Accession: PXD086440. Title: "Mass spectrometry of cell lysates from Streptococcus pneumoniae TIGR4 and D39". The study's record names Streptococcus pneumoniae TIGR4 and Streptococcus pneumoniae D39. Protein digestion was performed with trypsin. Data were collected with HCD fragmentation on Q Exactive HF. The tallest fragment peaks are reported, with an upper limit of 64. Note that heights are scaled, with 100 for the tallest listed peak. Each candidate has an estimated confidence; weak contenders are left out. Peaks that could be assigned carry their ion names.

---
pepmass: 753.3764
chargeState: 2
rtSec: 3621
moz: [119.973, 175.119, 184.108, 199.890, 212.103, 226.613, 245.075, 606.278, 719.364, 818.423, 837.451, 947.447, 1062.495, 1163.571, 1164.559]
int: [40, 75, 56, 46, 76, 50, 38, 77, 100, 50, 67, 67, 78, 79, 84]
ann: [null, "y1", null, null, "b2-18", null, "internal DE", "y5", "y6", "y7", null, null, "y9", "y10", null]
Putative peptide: QTITDEVLNTTDR
Reliability: 0.99
Precursor mass error: +0.9 ppm
Backbone bonds with an ion: 6 of 12
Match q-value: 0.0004